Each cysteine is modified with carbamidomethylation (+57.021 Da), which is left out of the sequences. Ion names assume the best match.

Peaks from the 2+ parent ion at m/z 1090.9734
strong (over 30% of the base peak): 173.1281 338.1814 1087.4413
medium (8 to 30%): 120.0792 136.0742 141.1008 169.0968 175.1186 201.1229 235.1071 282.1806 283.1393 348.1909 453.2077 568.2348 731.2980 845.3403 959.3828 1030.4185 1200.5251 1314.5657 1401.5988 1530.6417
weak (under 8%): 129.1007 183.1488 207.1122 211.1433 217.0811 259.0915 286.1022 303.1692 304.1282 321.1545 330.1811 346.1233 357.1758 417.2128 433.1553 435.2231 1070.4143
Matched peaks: [(120.08, "immonium F"), (136.07, "immonium Y"), (173.13, "a2"), (175.12, "y1"), (201.12, "b2"), (207.11, "internal FS-CO"), (217.08, "internal SE"), (235.11, "internal FS"), (259.09, "internal EE"), (321.15, "y2-NH3"), (330.18, "b3-H2O"), (338.18, "y2"), (346.12, "internal SEE"), (348.19, "b3"), (417.21, "b4-H2O"), (433.16, "internal SSEE"), (435.22, "b4"), (453.21, "y3"), (568.23, "y4"), (731.30, "y5"), (845.34, "y6"), (959.38, "y7"), (1030.42, "y8"), (1070.41, "y9-NH3"), (1087.44, "y9"), (1200.53, "y10"), (1314.57, "y11"), (1401.60, "y12"), (1530.64, "y13")]
Candidate: SLFSSEESNLGANNYDDYR
Probability: 99%
Mods: none
Matched intensity: 84%
From protein: Vitronectin (VTN, P04004)
Position in protein: 403-421
Species: Homo sapiens

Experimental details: The sample was obtained from Homo sapiens. Fragmentation was carried out by HCD.